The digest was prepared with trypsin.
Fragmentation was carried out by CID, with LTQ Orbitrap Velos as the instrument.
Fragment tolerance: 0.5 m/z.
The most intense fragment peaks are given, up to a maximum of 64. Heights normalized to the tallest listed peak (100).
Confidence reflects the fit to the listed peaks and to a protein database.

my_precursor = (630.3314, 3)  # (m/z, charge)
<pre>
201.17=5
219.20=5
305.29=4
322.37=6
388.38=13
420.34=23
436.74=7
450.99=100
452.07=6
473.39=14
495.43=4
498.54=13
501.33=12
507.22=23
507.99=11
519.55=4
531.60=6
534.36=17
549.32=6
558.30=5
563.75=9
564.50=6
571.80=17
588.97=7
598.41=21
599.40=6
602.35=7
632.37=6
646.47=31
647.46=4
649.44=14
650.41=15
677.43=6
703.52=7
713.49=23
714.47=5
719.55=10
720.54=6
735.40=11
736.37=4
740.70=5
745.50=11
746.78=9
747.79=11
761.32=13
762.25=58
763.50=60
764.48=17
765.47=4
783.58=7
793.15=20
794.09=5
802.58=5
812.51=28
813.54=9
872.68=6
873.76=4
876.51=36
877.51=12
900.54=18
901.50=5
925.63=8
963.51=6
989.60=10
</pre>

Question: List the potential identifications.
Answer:
#1 (itraq8)-DETIHIYDM(ox)K(itraq8) (90%)

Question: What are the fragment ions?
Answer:
450.99,b5^2
763.50,b4
876.51,y4
646.47,b8^2
420.34,b1
713.49,y3
507.22,b6^2
598.41,y2
900.54,b5
764.48,b4 M+1
650.41,b3
498.54,b6-H2O^2
877.51,y4 M+1
745.50,b4-H2O
735.40,y9^2 or a4
989.60,y5
563.75,y6^2
588.97,b7^2
599.40,y2 M+1
549.32,b2
632.37,b3-H2O
901.50,b5 M+1
714.47,y3 M+1
495.43,y5^2

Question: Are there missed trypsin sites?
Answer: Count: 0.

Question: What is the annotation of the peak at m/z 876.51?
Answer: Ion y4 is the peak at m/z 876.51: the last 4 residues (YDMK), charge 1+.

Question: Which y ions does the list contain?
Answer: y2, y3, y4, y5 and y6.

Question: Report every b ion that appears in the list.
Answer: b1, b2, b3, b4, b5, b6, b7 and b8.